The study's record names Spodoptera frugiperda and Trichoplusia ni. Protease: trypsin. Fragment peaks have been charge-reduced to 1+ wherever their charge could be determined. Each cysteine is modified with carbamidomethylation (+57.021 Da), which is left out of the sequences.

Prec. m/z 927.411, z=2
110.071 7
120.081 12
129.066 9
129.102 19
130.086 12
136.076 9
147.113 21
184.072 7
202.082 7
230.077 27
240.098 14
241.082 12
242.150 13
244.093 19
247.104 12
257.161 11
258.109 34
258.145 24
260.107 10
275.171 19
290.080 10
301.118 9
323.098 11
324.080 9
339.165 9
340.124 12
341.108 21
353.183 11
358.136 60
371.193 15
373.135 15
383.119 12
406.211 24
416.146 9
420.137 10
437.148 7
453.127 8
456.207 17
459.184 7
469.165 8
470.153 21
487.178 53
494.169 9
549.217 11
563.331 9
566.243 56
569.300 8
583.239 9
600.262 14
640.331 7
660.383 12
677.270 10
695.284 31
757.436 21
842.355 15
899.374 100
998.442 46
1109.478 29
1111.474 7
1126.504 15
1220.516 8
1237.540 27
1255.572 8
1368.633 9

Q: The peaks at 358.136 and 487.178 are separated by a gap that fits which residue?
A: It works out to 129.042, which fits glutamate (E) (residue mass 129.043).

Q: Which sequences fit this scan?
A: NDQELQQVGFECMQK 0.99

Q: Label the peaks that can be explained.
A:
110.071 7 ?
120.081 12 imm. F
129.066 9 ?
129.102 19 y1-H2O+
130.086 12 y1-NH3+
136.076 9 ?
147.113 21 y1+
184.072 7 ?
202.082 7 a2+
230.077 27 b2+
240.098 14 int QE-H2O
241.082 12 ?
242.150 13 int LQ
244.093 19 int DQ
247.104 12 ?
257.161 11 y2-H2O+
258.109 34 int QE
258.145 24 y2-NH3+
260.107 10 int MQ
275.171 19 y2+
290.080 10 int EC
301.118 9 ?
323.098 11 ?
324.080 9 ?
339.165 9 ?
340.124 12 b3-H2O+
341.108 21 b3-NH3+
353.183 11 int QEL-H2O
358.136 60 b3+
371.193 15 int QEL
373.135 15 int DQE
383.119 12 ?
406.211 24 y3+
416.146 9 ?
420.137 10 int CMQ
437.148 7 int FEC
453.127 8 ?
456.207 17 ?
459.184 7 a4+
469.165 8 b4-H2O+
470.153 21 b4-NH3+
487.178 53 b4+
494.169 9 int GFEC
549.217 11 y4-NH3+
563.331 9 ?
566.243 56 y4+
569.300 8 ?
583.239 9 b5-NH3+
600.262 14 b5+
640.331 7 ?
660.383 12 ?
677.270 10 y5-H2O+
695.284 31 y5+
757.436 21 ?
842.355 15 y6+
899.374 100 y7+
998.442 46 y8+
1109.478 29 y9-NH3+
1111.474 7 ?
1126.504 15 y9+
1220.516 8 ?
1237.540 27 y10-NH3+
1255.572 8 ?
1368.633 9 ?

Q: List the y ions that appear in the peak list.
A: y1, y2, y3, y4, y5, y6, y7, y8 and y9.

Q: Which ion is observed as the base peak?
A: m/z 899.374 is labelled y7+, which refers to the last 7 residues (GFECMQK), charge 1+.

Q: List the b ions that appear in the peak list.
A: b2, b3, b4 and b5.

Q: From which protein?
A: Transcription-associated protein 1 isoform X1 (LOC118273040, A0A9R0DUG2, Spodoptera frugiperda), residues 1392 to 1406; number of other genes with the same peptide: 2.